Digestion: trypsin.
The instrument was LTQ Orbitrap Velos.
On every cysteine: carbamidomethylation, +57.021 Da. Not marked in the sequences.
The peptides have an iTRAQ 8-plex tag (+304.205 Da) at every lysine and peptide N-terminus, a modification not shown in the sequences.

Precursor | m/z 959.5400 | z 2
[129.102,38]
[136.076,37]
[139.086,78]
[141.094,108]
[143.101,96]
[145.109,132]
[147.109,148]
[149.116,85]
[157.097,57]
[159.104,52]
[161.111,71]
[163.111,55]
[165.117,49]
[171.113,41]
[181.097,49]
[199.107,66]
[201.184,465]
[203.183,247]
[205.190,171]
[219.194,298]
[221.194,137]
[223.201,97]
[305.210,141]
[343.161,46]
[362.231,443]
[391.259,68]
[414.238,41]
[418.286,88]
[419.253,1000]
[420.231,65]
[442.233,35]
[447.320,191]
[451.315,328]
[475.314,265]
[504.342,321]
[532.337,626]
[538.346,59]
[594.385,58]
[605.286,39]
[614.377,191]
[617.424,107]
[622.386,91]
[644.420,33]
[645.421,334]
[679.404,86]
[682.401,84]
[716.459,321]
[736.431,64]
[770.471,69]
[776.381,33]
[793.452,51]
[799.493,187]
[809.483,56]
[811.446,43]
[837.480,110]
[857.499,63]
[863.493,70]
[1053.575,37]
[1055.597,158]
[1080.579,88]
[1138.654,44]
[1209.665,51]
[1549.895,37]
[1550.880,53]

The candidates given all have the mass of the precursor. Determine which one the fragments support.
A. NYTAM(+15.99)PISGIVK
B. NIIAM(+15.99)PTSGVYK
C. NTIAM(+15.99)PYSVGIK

B.

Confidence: 90%
Annotation: 451.315 is y1 +K, 614.377 is y2 +Y, 770.471 is y4 +GV, 857.499 is y5 +S, 1055.597 is y7 +PT, 419.253 is b1 +N, 532.337 is b2 +I, 645.421 is b3 +I, 716.459 is b4 +A, 863.493 is b5 +M(+15.99), 1209.665 is y9-CH4SO, 799.493 is b5-CH4SO, 391.259 is a1, 504.342 is a2, 617.424 is a3, 129.102 is internal GV-CO, 157.097 is internal GV, 171.113 is internal PT-CO, 181.097 is internal PT-H2O, 199.107 is internal PT, 343.161 is internal PTSG, 605.286 is internal PTSGVY, 136.076 is imm Y, 305.210 is whole tag